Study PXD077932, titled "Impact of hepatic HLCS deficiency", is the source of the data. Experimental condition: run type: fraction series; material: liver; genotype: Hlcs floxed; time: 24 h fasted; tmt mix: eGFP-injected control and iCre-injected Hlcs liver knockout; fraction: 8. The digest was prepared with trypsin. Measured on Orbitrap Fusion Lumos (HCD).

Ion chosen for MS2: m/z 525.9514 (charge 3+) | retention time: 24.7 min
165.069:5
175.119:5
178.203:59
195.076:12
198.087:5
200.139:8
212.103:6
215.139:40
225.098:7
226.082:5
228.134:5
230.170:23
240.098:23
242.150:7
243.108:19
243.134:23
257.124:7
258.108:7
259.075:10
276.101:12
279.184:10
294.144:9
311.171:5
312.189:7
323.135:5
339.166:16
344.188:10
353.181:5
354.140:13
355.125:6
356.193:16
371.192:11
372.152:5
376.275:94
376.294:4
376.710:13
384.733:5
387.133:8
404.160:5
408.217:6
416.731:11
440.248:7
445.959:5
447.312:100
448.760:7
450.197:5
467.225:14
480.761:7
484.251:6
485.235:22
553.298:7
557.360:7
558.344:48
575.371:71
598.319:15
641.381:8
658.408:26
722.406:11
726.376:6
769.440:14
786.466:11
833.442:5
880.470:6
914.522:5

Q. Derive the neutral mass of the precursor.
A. It is 1574.832 Da, since (m/z − 1.00728) × 3 gives that value.

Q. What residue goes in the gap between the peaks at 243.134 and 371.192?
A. The difference is 128.058, which corresponds to glutamine (Q), residue mass 128.059.

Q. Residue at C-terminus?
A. Lysine, symbol K.

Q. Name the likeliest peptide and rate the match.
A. {"LEQNLQQM[Oxidation]QAK[TMT6plex]": 0.99}

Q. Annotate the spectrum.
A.
y2+: 447.312
y1+: 376.275
y3+: 575.371
y3-NH3+: 558.344
a2+: 215.139
y4-CH4SO+: 658.408
b2+: 243.134
whole tag: 230.170
internal-EQ-H2O: 240.098
b4+: 485.235
internal-QN: 243.108
internal-QNL: 356.193
b5+: 598.319
b4-H2O+: 467.225
internal-EQN-H2O: 354.140
internal-QM[Oxidation]: 276.101
y5-CH4SO+: 786.466
y4+: 722.406
b3+: 371.192
internal-NL-CO: 200.139
y3-H2O+: 557.360
internal-EQ: 258.108
internal-QQ: 257.124
internal-LQ: 242.150
internal-QNLQ: 484.251
b6+: 726.376
y5-NH3+: 833.442
internal-QQM[Oxidation]: 404.160
internal-EQN: 372.152
y6-CH4SO+: 914.522
internal-NL: 228.134
b3-H2O+: 353.181

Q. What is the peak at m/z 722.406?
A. m/z 722.406 is assigned as y4+, that is, the last 4 residues (MQAK), charge 1+.